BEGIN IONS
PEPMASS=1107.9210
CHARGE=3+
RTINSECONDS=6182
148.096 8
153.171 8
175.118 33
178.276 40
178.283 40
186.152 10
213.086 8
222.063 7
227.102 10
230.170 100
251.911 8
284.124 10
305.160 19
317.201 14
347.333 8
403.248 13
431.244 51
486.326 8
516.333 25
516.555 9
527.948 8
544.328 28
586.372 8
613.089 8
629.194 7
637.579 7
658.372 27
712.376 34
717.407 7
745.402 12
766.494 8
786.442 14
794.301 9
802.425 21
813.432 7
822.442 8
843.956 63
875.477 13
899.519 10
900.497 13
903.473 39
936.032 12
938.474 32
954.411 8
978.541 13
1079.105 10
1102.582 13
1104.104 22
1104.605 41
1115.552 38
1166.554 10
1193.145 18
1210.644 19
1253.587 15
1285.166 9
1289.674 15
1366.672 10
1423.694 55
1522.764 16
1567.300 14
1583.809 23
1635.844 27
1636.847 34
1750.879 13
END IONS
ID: [TMT6plex]-SNINSGTPDVK[TMT6plex]DLVGLSNNPEGSFVFR [confident, 99%]
Mods: a TMT 6/10/11-plex tag on the N-terminus and a TMT 6/10/11-plex tag on K11
Formula: C140[13C]8H235N37[15N]2O47
Explained intensity: 71%
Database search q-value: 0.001
Fragment annotation:
y1: 175.12
y6: 712.38
y8: 938.47
y10: 1166.55
y11: 1253.59
y12: 1366.67
y13: 1423.69
y14: 1522.76
y15: 1635.84
y16: 1750.88
y18 2+: 1104.10
b1: 317.20
b2: 431.24
b3: 544.33
b4: 658.37
b5: 745.40
b6: 802.43
b7: 903.47
b9: 1115.55
b11 2+: 786.44
b12 2+: 843.96
b13 2+: 900.50
b15 2+: 978.54
y2-NH3: 305.16
a2: 403.25
a3: 516.33
a5: 717.41
a7: 875.48
int PD: 213.09
int PE: 227.10
int PEG: 284.12
int K[TMT6plex]DL: 586.37
whole tag: 230.17
y18 2+ isotope: 1104.61
y15 isotope: 1636.85

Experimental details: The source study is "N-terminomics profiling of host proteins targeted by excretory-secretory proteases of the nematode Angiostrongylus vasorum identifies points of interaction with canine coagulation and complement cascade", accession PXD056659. Species listed for the study: Canis lupus familiaris and Angiostrongylus vasorum. Sample conditions: material: plasma (citrate); health: healthy; tmt channels: Angiostrongylus vasorum ESP-treated and PBS control, 5 dogs each; extract: post-polymer N-terminal peptides (TAILS). Enzyme: trypsin. Acquisition: HCD on Orbitrap Fusion Lumos.